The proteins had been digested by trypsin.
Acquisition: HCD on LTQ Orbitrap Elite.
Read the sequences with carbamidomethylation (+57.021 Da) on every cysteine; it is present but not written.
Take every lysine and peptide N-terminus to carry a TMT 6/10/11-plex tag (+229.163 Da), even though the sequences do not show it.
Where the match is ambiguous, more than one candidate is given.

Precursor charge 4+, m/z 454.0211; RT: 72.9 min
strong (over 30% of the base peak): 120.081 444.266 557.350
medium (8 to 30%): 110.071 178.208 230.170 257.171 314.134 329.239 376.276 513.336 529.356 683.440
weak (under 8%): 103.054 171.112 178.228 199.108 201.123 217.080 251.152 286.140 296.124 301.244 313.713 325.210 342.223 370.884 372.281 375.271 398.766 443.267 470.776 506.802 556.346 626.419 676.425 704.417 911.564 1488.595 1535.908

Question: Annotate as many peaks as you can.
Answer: y1 +K 376.276, y2 +H 513.336, y2²⁺ 257.171, y3 +L 626.419, y3²⁺ 313.713, y4 +G 683.440, y4²⁺ 342.223, y5²⁺ +I 398.766, y7²⁺ +TD 506.802, b1 +V 329.239, b2 +D 444.266, b3 +L 557.350, b4 +F 704.417, a1 301.244, a3 529.356, a4 676.425, int. IG 171.112, int. PT 199.108, int. TD 217.080, int. LH 251.152, int. DIG 286.140, int. PTD-H2O 296.124, int. PTD 314.134, immonium H 110.071, immonium F 120.081, intact tag 230.170

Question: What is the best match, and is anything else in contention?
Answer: VDLFPTDIGLHK
Assignment confidence: 0.99
Could also be: none

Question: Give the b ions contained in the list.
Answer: b1, b2, b3 and b4.

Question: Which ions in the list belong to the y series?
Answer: y1, y2, y3, y4, y5 and y7.

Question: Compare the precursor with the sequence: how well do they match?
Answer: The computed m/z is 454.0211; the error is therefore +0.1 ppm.